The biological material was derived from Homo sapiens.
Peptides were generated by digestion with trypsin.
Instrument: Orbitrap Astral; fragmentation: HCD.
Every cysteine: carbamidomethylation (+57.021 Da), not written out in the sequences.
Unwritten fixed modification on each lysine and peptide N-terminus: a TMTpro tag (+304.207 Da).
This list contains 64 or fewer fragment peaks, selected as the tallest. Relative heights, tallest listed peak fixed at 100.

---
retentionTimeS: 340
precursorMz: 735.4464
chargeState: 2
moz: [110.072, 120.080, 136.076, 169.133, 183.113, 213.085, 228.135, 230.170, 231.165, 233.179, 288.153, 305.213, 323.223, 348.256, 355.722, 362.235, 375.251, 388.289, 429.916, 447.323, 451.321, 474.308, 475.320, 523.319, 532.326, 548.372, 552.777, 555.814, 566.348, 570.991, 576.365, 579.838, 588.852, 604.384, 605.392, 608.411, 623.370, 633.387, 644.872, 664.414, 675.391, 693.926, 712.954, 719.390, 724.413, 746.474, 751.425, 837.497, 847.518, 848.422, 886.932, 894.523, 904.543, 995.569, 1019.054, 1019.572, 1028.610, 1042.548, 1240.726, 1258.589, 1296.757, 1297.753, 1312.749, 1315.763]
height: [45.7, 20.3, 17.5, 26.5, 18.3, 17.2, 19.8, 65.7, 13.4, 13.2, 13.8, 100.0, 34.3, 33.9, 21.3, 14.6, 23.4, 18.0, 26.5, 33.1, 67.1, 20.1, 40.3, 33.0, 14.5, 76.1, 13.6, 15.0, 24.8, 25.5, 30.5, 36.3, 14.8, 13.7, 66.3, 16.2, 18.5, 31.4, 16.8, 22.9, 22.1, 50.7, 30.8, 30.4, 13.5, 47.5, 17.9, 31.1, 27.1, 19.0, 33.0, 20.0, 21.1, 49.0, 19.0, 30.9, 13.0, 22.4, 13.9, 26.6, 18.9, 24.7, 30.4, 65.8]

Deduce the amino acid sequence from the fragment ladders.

The neutral mass is 1468.878 Da for the 2+ precursor at m/z 735.4464.

y series, read from the C-terminus, beginning at water plus a proton (19.018):
y1 451.321: +432.303 = K(+304.21)
y2 566.348: +115.027 = D
y3 623.370: +57.022 = G
y4 724.413: +101.043 = T
y5 837.497: +113.084 = L/I
y6 894.523: +57.026 = G
y7 995.569: +101.046 = T
What is left from the last y ion to MH+: 474.32 = perhaps A + V, or G + L/I, after taking off the terminal +304.21 (order unknown)

b series, read from the N-terminus, beginning at a proton (1.007):
b1 362.235: +361.228 = G with the terminal +304.21
b2 475.320: +113.085 = L/I
b3 576.365: +101.045 = T
b4 633.387: +57.022 = G
b5 746.474: +113.087 = L/I
b6 847.518: +101.044 = T
b7 904.543: +57.025 = G
b8 1019.572: +115.029 = D
Gap between the last b ion and the whole peptide (MH+, less water): 432.30 = K(+304.21)

So the match is GLTGLTGDK, and its mass works out to 1468.875 Da. Note that the steps do not separate L from I.

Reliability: near certain, 99%
Identified fragments: {"tag ion": 305.213, "a3": 548.372, "y1": 451.321, "a4": 605.392, "y7": 995.569, "b5": 746.474, "b2": 475.320, "a2": 447.323, "b4": 633.387, "y5": 837.497, "b8": 1019.572, "b3": 576.365, "b6": 847.518, "y2": 566.348, "b7": 904.543, "y6": 894.523, "y3": 623.370, "b1": 362.235, "y4": 724.413}